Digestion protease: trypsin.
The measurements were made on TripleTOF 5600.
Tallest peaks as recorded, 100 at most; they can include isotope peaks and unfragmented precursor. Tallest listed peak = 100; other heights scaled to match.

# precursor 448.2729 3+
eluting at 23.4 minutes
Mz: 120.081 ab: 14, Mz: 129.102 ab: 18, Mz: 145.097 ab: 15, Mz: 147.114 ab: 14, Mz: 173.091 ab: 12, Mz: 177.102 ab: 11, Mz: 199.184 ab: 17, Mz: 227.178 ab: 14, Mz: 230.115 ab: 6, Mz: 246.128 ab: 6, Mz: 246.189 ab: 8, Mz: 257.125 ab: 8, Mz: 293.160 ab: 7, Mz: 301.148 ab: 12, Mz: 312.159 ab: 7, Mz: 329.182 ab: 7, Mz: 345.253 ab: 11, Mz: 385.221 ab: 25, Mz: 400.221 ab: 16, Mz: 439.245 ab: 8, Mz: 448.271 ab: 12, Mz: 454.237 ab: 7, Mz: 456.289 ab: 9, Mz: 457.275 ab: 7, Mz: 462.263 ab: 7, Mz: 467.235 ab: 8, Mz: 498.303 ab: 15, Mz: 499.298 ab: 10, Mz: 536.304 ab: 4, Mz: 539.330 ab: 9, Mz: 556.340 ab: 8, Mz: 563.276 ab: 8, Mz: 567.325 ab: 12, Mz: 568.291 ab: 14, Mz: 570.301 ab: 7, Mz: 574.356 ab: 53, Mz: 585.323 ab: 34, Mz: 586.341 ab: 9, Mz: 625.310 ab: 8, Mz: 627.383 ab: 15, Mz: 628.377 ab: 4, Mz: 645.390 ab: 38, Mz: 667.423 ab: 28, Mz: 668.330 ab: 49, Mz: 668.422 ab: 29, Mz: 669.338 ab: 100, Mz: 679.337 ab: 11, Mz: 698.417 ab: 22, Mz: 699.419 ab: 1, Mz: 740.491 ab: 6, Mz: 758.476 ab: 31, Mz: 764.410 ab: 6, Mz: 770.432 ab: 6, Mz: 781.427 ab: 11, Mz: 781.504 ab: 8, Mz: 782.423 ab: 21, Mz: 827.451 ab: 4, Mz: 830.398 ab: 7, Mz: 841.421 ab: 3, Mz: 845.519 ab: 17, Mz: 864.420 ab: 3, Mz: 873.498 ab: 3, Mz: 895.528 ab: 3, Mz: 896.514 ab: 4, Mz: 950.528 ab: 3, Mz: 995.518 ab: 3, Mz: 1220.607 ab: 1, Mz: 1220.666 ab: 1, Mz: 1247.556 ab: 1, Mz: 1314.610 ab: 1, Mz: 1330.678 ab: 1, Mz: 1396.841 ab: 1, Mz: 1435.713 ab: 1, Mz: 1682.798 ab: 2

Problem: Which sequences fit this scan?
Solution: KQQISLATQVVK
Reliability: almost certain

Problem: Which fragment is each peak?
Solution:
y5 574.36
y6 645.39
y7 758.48
b3 385.22
b6 698.42
y1-H2O 129.10
y8 845.52
internal ATQV 400.22
b4 498.30
y6-H2O 627.38
b2-H2O^2+ 120.08
y1 147.11
p^3+ 448.27
b5-H2O 567.33
internal ATQ 301.15
y3 345.25
y4-NH3 456.29
y5-H2O 556.34
internal QIS 329.18
y6-NH3 628.38
b6 M+1 699.42